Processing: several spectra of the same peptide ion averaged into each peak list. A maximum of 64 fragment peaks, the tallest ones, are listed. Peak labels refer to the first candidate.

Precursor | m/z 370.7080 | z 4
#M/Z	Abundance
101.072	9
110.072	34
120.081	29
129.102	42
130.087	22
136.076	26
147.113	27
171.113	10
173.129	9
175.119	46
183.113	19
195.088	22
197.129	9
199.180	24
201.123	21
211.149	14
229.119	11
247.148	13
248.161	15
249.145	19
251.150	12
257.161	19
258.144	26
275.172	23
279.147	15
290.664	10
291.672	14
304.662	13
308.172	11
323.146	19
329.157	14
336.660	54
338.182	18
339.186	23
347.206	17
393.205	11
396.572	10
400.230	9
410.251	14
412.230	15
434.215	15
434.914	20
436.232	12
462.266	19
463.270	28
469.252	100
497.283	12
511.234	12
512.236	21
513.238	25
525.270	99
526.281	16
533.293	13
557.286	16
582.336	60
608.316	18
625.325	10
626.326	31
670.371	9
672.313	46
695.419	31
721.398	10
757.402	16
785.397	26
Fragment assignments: 147.113 is y1, 275.172 is y2, 412.230 is y3, 469.252 is y4, 582.336 is y5, 291.672 is y5^2, 695.419 is y6, 229.119 is b2, 785.397 is b7, 393.205 is b7^2, 129.102 is y1-18, 130.087 is y1-17, 257.161 is y2-18, 721.398 is b7-64, 497.283 is b9-18^2, 526.281 is b10-17^2, 201.123 is a2, 258.144 is a3, 757.402 is a7, 308.172 is int. IGH, 323.146 is int. GHQ, 329.157 is int. DGR, 410.251 is int. GRPV, 436.232 is int. IGHQ, 101.072 is immonium Q, 110.072 is immonium H
Assignment: LDGRPVM(ox)IIGHQK
ID confidence: secure, 99%
Chemical formula: C64H110N20O18S
Cleavages seen: 7 of 12
Order not shown by the fragments: L1-D2, G3-M7

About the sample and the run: This one is from Escherichia coli. Fragmentation mode: HCD.